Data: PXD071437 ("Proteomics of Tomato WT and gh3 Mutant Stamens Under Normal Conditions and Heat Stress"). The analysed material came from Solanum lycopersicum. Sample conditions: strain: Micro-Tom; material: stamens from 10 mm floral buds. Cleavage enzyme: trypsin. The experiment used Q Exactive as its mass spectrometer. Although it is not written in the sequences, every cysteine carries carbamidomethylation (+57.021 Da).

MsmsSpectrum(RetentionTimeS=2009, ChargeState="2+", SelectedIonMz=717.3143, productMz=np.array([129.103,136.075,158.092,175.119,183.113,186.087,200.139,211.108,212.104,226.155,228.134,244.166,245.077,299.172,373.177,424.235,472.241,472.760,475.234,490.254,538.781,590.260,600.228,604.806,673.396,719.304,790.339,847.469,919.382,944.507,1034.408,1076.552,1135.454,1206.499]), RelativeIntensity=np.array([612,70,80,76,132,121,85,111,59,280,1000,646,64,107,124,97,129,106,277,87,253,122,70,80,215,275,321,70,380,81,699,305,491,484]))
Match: INATDEAEDCAPK, probability 99%
Chemical formula: C57H92N16O25S; Calculated mass: 1432.6140 Da; Bond coverage: 9 of 12; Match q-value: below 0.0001; Source protein: SEC7 domain-containing protein (LOC101256162, A0A3Q7J639); Protein positions: 752-764; Protein's organism: Solanum lycopersicum; Neutral mass: 1432.614 Da
Peak identities:
129.10	y1-H2O
158.09	NA-CO internal
186.09	NA internal
200.14	a2
211.11	b2-NH3
226.16	y2-H2O
228.13	b2
244.17	y2
245.08	DE internal
299.17	b3
475.23	y4
590.26	y5
719.30	y6
790.34	y7
919.38	y8
1034.41	y9
1135.45	y10
1206.50	y11